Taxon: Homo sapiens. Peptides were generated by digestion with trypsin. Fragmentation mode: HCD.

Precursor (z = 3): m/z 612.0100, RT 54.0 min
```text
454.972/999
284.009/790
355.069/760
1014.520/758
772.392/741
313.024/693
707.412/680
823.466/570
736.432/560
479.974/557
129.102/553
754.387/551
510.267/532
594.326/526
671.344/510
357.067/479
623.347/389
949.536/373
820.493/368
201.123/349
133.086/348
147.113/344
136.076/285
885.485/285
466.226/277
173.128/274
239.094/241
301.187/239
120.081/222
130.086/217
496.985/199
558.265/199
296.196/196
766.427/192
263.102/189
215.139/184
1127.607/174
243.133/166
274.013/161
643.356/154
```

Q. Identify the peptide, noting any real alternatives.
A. NARDTLTLEILKSTMK (0.99)

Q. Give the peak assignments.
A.
- y1-H2O, 129.102
- y1-NH3, 130.086
- y1, 147.113
- y4, 466.226
- b5, 558.265
- y5, 594.326
- b6, 671.344
- y6, 707.412
- b7-H2O, 754.387
- b7, 772.392
- y7, 820.493
- b8, 885.485
- y8, 949.536
- b9, 1014.520
- b10, 1127.607

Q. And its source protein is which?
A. Organic anion transporter 7 (SLC22A9, Q8IVM8), residues 310 to 325.

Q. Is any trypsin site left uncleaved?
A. Total missed: 2 (after R3 and K12).